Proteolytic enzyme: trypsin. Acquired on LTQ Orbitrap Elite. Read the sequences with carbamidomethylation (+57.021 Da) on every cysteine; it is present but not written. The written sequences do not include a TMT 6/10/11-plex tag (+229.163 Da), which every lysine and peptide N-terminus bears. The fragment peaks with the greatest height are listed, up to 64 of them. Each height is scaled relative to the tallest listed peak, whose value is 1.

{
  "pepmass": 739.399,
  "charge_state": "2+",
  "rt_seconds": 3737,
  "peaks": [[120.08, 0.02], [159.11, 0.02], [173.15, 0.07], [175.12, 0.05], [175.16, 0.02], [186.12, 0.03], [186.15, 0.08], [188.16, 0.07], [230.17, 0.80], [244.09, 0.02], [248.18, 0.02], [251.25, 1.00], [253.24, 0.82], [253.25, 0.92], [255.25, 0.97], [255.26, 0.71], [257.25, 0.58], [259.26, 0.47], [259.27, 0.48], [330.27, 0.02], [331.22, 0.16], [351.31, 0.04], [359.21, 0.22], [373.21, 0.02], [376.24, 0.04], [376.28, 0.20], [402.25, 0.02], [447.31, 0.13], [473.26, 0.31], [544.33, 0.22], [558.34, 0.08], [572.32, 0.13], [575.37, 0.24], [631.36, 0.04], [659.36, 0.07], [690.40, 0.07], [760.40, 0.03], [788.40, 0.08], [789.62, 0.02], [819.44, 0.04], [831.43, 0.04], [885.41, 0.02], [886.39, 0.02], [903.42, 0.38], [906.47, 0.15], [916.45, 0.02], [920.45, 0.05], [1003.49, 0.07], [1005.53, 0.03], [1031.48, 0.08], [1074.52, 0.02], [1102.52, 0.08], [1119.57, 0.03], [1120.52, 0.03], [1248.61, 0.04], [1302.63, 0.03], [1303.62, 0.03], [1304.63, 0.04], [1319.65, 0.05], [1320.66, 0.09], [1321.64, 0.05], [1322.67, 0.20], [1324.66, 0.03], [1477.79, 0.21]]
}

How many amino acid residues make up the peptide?
9 residues.

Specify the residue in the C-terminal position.
Lysine, symbol K.

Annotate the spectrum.
tag ion = 230.17, a1 = 331.22, b1 = 359.21, y1 = 376.28, y2 = 447.31, b2 = 473.26, a3 = 544.33, y3-NH3 = 558.34, b3 = 572.32, y3 = 575.37, a4 = 631.36, b4 = 659.36, y4 = 690.40, a5 = 760.40, b5 = 788.40, y5 = 819.44, b6-H2O = 885.41, b6-NH3 = 886.39, b6 = 903.42, y6 = 906.47, a7 = 1003.49, b7 = 1031.48, b8 = 1102.52, prec = 1477.79

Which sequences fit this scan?
ENVSEDQAK
Probability: 0.99